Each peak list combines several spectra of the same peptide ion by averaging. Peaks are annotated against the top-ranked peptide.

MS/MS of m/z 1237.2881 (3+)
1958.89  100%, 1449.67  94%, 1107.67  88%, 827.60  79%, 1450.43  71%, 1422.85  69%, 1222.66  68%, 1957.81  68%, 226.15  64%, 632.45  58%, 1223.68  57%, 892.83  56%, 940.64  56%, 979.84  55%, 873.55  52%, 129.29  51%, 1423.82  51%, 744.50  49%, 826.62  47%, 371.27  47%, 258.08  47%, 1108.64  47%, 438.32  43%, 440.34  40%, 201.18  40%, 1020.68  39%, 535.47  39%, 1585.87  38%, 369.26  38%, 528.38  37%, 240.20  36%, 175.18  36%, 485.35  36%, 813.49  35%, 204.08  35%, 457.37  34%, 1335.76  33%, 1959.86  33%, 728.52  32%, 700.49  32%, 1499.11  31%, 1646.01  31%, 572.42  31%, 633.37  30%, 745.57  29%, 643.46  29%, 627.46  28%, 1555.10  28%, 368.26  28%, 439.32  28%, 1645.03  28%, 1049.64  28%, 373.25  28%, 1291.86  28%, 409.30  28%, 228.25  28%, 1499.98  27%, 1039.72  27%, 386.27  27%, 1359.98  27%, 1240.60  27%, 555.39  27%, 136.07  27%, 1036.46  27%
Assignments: {"y1": 175.18, "y3": 371.27, "y4": 485.35, "y5": 572.42, "y6": 643.46, "y7": 744.50, "y8": 873.55, "y9": 1020.68, "y10": 1107.67, "y11": 1222.66, "y12": 1335.76, "y13": 1422.85, "y14": 1585.87, "y17++": 979.84, "y25++": 1449.67, "y26++": 1499.11, "b2": 201.18, "b4": 457.37, "b7": 813.49, "b11": 1240.60, "y5-NH3": 555.39, "b4-NH3": 440.34, "y18++ or y27-H2O+++": 1036.46, "imm. Y": 136.07, "y7 isotope": 745.57, "y10 isotope": 1108.64, "y11 isotope": 1223.68, "y13 isotope": 1423.82}
Match: LSQQEQVSLVQYHVLPQFYSLDSFETASNPVR
Certainty: 99%
Next best: -
PTMs: none | Chemical formula: C167H253N43O53 | Calculated monoisotopic mass: 3708.8424 Da | Explained intensity: 46% | Residues the ladder does not order: L1-S2, E5-Q6, S8-Q11, Y12-L15, P16-F18, P30-V31

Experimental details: The sample under study is from Zea mays. The fragments were produced by HCD. Fragments were measured at unit resolution, so match them within 0.5 m/z.